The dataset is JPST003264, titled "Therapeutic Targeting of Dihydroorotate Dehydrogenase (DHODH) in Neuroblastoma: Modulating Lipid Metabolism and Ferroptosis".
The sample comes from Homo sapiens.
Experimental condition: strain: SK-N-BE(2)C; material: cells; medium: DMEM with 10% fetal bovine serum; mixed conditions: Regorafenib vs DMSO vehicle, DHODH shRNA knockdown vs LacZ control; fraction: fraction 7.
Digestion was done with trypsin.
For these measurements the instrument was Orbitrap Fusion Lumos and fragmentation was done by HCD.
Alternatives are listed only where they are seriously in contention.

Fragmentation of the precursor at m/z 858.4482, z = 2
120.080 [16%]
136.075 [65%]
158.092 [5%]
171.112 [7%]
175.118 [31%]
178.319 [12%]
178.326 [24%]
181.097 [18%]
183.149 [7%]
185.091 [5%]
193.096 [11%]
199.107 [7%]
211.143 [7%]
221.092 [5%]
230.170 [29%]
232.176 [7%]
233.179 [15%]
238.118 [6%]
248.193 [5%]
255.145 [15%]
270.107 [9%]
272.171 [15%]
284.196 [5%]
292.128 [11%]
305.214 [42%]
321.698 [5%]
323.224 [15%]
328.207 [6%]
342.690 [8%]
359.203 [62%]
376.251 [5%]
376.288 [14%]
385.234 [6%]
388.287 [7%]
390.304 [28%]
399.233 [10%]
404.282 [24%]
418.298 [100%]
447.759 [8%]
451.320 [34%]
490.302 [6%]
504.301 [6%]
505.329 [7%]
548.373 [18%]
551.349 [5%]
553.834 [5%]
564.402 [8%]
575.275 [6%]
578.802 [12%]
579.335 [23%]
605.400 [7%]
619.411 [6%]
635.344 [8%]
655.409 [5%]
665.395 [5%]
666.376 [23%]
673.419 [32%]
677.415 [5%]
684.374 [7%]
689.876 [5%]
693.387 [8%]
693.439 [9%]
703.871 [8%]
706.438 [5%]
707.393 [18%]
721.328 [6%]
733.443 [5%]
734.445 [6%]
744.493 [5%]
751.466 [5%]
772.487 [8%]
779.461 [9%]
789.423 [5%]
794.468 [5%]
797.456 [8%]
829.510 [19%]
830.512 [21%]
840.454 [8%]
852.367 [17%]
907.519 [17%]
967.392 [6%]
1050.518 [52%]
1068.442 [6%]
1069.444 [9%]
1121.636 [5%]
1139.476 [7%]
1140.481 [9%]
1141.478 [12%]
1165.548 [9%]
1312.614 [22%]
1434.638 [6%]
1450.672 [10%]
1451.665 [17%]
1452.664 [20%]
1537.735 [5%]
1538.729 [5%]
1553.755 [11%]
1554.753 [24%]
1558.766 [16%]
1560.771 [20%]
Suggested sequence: (+304.21)-VFDLQFSTDSPR
Reliability: firm
Mods: a TMTpro tag on the N-terminus | Chemical formula: C71[13C]7H119N17[15N]2O24 | Calculated monoisotopic mass: 1714.8851 Da | Precursor error: -1.9 ppm | Explained intensity: 27% | Bond coverage: 9 of 11 | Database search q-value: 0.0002 | From protein: Condensin complex subunit 2 (NCAPH, Q15003) | Location: 72-83 | Protein's organism: Homo sapiens
Interpreted peaks: 175.118 [y1 +R], 272.171 [y2 +P], 359.203 [y3 +S], 575.275 [y5 +TD], 1050.518 [y9], 1165.548 [y10 +D], 1312.614 [y11 +F], 404.282 [b1 +(+304.21)-V], 551.349 [b2 +F], 666.376 [b3 +D], 779.461 [b4 +L], 907.519 [b5 +Q], 158.092 [y1-NH3], 255.145 [y2-NH3], 376.288 [a1], 751.466 [a4], 120.080 [imm(F)], 305.214 [whole tag]